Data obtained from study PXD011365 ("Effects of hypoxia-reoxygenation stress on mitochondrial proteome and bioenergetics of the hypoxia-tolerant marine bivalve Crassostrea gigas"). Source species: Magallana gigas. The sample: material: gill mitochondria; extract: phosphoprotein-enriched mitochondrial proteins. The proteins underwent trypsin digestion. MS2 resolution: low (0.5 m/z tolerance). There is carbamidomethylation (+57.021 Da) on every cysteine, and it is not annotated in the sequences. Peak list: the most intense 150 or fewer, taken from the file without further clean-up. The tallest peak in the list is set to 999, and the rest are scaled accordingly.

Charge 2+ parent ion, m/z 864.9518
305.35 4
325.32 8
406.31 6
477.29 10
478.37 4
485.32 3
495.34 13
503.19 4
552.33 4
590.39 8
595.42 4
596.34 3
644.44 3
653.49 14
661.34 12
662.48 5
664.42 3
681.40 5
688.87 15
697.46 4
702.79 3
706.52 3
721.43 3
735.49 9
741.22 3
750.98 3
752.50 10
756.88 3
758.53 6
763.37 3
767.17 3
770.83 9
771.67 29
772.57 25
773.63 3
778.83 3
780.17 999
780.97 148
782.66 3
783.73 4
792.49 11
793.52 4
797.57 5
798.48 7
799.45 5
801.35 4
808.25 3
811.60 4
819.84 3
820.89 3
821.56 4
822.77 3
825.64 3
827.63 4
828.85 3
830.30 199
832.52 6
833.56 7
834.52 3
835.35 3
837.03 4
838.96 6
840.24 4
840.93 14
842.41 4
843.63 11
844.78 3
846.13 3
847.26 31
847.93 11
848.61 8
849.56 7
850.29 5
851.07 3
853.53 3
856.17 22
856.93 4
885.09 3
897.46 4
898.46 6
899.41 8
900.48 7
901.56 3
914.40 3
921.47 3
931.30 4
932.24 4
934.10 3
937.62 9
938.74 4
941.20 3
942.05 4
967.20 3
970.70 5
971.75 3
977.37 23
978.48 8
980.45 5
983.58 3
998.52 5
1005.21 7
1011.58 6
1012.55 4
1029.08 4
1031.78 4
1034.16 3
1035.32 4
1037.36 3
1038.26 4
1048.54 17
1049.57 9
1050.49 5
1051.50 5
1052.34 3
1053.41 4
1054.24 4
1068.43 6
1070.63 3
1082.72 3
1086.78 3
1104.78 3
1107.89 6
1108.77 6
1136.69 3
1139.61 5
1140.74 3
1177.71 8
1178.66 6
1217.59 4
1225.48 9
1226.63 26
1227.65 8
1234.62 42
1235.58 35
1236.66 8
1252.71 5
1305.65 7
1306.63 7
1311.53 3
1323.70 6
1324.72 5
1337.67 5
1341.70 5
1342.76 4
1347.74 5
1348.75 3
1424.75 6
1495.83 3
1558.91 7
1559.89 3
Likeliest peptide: AVPNIGEANAMALATASK (high)
PTMs: none; Molecular formula: C73H125N21O25S; Precursor error: +0.8 ppm; Intensity explained: 46%; Bond coverage: 2 of 17; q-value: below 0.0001; Residues whose order the peaks leave open: A1-V2, P3-A8, N9-K18
Explained peaks: y16++ = 780.17, p-H2O++ = 856.17, y10 = 977.37, y10 isotope = 978.48